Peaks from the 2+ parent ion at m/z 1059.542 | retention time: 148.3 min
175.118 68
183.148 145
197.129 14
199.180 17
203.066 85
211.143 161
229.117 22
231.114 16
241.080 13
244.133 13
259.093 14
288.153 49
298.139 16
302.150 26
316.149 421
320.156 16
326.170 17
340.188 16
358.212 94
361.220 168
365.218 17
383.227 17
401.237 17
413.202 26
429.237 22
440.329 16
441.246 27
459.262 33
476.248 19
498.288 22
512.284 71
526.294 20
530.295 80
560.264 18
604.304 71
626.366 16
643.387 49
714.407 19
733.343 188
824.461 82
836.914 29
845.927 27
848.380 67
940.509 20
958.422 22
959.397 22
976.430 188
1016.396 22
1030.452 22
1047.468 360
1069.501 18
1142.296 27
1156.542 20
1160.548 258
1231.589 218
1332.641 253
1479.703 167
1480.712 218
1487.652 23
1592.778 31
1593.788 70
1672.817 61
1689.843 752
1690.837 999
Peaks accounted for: 175.118 y1 | 183.148 internal-IP-CO | 203.066 b2 | 211.143 internal-IP | 229.117 internal-DL | 288.153 a3 | 298.139 b3-H2O | 316.149 b3 | 358.212 internal-PLF | 361.220 y3 | 401.237 a4 | 429.237 b4 | 459.262 internal-PLFT | 476.248 y4 | 498.288 a5 | 526.294 b5 | 530.295 internal-PLFTA | 604.304 y5 | 733.343 y6 | 836.914 y15-NH3^2 | 848.380 y7 | 940.509 b9-H2O | 958.422 y8-H2O | 959.397 y8-NH3 | 976.430 y8 | 1030.452 y9-NH3 | 1047.468 y9 | 1160.548 y10 | 1231.589 y11 | 1332.641 y12 | 1479.703 y13 | 1480.712 y13+i | 1592.778 y14 | 1672.817 y15-NH3 | 1689.843 y15 | 1690.837 y15+i
Peptide call: SDLIPLFTALAQDEQDSVR
Match probability: 0.99
Elemental formula: C92H148N24O33
Calculated monoisotopic mass: 2117.0641 Da
Backbone bonds with an ion: 16 of 18
Protein match: PPP2R1 (MEDL_18383, A0A8S3R522)
Taxon: Mytilus edulis

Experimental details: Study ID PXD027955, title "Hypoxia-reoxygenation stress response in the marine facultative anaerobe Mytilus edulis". The sample derives from Mytilus edulis. Sample conditions: material: digestive gland mitochondria; extract: phosphoprotein enrichment; treatment: hypoxia-reoxygenation (10 min anoxia, 15 min reoxygenation). Proteolytic enzyme: trypsin. Measured on Q Exactive.